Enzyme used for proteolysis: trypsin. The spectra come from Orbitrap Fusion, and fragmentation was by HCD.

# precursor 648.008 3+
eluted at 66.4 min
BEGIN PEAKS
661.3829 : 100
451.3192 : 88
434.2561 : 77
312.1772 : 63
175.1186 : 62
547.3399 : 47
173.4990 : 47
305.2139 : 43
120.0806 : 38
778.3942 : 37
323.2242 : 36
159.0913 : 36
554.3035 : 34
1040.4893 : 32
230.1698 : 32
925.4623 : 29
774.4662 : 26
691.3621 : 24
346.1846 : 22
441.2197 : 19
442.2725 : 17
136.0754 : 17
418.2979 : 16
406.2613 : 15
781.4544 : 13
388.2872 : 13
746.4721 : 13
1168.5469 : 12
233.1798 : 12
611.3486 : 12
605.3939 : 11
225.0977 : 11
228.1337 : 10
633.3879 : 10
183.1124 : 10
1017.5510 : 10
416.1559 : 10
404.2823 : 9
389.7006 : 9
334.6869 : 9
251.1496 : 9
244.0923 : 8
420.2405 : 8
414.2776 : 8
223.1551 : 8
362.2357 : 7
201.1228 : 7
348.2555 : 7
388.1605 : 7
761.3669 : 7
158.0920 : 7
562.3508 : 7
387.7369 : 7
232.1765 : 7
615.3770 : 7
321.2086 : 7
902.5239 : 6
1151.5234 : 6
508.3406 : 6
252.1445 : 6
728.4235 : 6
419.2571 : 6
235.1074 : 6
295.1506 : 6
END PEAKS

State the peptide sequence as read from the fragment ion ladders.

For precursor m/z 648.008 and charge 3+: neutral mass 1941.002 Da.

From a start of water plus a proton (19.018), the y ions read from the C-terminal end:
y1 175.1186: +156.1008 = R
y2 312.1772: +137.0586 = H
y3 441.2197: +129.0425 = E
y4 554.3035: +113.0838 = L/I
y5 691.3621: +137.0586 = H
y6 778.3942: +87.0321 = S
y7 925.4623: +147.0681 = F
y8 1040.4893: +115.0270 = D
y9 1168.5469: +128.0576 = Q
MH+ minus the last y ion: 773.46 = an unresolved gap

b ions in order from the N-terminus, measured from a proton (1.007):
b1 434.2561: +433.2488 = E with the terminal +304.21
b2 547.3399: +113.0838 = L/I
b3 661.3829: +114.0430 = N
b4 774.4662: +113.0833 = L/I
b5 902.5239: +128.0577 = Q
b6 1017.5510: +115.0271 = D

The match is the peptide [+304.2071]-ELNLQDFSHLEHR. Its calculated mass is 1941.003 Da. The masses do not tell L from I, so that choice is not read from the ladders.

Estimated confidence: 99%
Fragment matches:
mz,ion
120.0806,imm F
158.0920,y1-NH3
175.1186,y1
223.1551,int. HL-CO
225.0977,int. SH
228.1337,int. LN
235.1074,int. FS
244.0923,int. QD
251.1496,int. HL
295.1506,y2-NH3
305.2139,whole tag
312.1772,y2
346.1846,y5(2+)
389.7006,y6(2+)
406.2613,a1
434.2561,b1
441.2197,y3
547.3399,b2
554.3035,y4
633.3879,a3
661.3829,b3
691.3621,y5
746.4721,a4
761.3669,y6-NH3
774.4662,b4
778.3942,y6
902.5239,b5
925.4623,y7
1017.5510,b6
1040.4893,y8
1151.5234,y9-NH3
1168.5469,y9